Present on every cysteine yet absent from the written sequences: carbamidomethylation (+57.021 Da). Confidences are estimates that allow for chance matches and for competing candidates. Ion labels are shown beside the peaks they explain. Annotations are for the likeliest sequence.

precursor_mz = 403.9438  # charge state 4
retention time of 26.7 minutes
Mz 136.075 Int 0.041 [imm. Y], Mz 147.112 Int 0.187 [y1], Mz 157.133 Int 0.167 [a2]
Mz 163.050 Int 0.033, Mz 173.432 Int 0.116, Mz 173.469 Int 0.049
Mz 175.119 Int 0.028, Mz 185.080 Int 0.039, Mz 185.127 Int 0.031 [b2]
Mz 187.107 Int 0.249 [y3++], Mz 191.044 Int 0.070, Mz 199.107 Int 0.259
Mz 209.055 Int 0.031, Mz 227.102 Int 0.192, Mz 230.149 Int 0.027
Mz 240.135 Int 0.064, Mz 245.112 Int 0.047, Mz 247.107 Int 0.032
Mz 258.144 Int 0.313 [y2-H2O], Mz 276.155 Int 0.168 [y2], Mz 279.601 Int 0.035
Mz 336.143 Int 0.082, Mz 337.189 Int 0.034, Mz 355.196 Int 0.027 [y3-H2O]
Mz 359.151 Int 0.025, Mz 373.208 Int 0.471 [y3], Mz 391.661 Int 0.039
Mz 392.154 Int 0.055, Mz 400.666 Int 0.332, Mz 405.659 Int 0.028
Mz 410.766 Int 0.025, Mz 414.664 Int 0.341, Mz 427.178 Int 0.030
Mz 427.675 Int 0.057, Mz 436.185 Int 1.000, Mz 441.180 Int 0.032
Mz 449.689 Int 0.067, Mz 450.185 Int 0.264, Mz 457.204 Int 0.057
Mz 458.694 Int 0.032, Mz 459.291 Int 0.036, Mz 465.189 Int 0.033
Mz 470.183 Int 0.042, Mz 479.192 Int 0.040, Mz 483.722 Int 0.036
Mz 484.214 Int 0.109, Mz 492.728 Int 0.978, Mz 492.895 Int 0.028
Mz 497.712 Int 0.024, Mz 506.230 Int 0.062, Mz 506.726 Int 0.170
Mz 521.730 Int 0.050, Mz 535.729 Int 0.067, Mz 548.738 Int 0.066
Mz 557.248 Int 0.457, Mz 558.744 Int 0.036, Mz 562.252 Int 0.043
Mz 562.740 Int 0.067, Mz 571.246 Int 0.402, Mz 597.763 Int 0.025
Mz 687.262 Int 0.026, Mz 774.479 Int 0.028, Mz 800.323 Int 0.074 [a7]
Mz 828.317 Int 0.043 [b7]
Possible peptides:
1. AIEQGYQALEVPEK plus a calcium ion in place of two protons (+37.947 Da), site not determined - 40%
Neutral mass: 1611.746 Da

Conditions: Sample: Fusobacterium nucleatum subsp. nucleatum ATCC 23726. Protein digestion was performed with trypsin. Instrument used: Orbitrap Fusion. Fragmentation used: HCD.